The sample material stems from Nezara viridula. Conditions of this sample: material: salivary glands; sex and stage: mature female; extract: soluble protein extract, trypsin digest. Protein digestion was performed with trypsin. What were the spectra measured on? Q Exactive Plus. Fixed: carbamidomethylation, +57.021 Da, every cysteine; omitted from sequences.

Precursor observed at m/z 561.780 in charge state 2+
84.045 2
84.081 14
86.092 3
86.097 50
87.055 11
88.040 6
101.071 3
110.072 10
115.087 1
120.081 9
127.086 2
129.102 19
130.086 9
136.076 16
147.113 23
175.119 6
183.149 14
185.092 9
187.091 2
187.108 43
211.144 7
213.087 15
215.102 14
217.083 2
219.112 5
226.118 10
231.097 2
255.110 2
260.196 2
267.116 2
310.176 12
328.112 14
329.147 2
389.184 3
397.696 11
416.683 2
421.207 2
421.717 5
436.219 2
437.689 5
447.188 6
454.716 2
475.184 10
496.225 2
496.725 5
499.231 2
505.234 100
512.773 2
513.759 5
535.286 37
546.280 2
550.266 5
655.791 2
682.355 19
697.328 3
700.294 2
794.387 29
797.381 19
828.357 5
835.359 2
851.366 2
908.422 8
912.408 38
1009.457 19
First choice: LPDDFPQYK
Estimated confidence: 0.90
Competing matches: -
Modifications: none
Organism: Nezara viridula
Residues the ladder does not order: P6-Q7
Fragment matches:
84.045 2 Imm-Q-17
84.081 14 Imm-K-17
86.092 3 n/a
86.097 50 Imm-L/I
87.055 11 n/a
88.040 6 Imm-D
101.071 3 Imm-Q
110.072 10 n/a
115.087 1 n/a
120.081 9 Imm-F
127.086 2 n/a
129.102 19 y1-18
130.086 9 y1-17
136.076 16 Imm-Y
147.113 23 y1
175.119 6 n/a
183.149 14 a2
185.092 9 PD-28 internal
187.091 2 n/a
187.108 43 n/a
211.144 7 b2
213.087 15 PD internal
215.102 14 n/a
217.083 2 n/a
219.112 5 n/a
226.118 10 PQ internal
231.097 2 n/a
255.110 2 n/a
260.196 2 n/a
267.116 2 n/a
310.176 12 y2
328.112 14 PDD internal
329.147 2 n/a
389.184 3 PQY internal
397.696 11 n/a
416.683 2 n/a
421.207 2 y3-17
421.717 5 n/a
436.219 2 n/a
437.689 5 n/a
447.188 6 n/a
454.716 2 n/a
475.184 10 PDDF internal
496.225 2 y8-18^2
496.725 5 y8-17^2
499.231 2 n/a
505.234 100 y8^2
512.773 2 n/a
513.759 5 n/a
535.286 37 y4
546.280 2 n/a
550.266 5 n/a
655.791 2 n/a
682.355 19 y5
697.328 3 n/a
700.294 2 PDDFPQ internal
794.387 29 n/a
797.381 19 y6
828.357 5 n/a
835.359 2 n/a
851.366 2 n/a
908.422 8 n/a
912.408 38 y7
1009.457 19 y8